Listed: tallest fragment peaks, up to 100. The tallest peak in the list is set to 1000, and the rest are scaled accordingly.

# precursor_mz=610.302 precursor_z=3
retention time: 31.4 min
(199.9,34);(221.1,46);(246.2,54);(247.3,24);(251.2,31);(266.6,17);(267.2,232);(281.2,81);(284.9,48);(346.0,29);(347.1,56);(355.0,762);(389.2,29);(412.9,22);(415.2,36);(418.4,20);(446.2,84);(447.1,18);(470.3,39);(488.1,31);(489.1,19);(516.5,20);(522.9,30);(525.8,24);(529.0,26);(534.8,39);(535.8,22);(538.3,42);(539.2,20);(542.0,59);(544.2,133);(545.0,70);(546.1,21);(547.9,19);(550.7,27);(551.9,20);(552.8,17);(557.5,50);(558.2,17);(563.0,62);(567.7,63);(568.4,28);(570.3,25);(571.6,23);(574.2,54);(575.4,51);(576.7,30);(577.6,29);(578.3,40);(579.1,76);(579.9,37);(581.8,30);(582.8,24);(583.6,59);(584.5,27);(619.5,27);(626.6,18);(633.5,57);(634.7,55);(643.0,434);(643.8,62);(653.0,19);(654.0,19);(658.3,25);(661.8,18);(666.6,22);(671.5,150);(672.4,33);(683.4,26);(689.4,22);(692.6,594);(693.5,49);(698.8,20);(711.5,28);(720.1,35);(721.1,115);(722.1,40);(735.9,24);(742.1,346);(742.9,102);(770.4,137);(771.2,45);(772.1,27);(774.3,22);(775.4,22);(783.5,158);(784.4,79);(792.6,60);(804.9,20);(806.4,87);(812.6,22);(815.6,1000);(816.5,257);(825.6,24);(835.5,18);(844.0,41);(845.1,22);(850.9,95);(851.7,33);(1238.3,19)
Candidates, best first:
- [Carbamidomethyl]-AAM[Oxidation]VVSEEDHLKAEAR: 55%
- AAM[Oxidation]VVSE[Carbamidomethyl]EDHLKAEAR: 5%
These differ only in where the modification sits.
Precursor neutral mass: 1827.884 Da
Assignments (top candidate): 246.2 (y2), 574.2 (y5), 470.3 (y8++), 534.8 (y9++), 643.0 (y11++), 742.1 (y13++), 815.6 (y14++), 544.2 (y14+++), 850.9 (y15++), 199.9 (b2), 347.1 (b3), 783.5 (b14-H2O++), 446.2 (y4 or b4), 692.6 (y12++ or b12++), 806.4 (y7-H2O or y14-H2O++)

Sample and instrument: The sample is from Mus musculus. Enzyme used for proteolysis: trypsin. Run on LTQ Orbitrap Discovery, fragmented with CID. The fragment scans are low resolution (about ±0.5 m/z).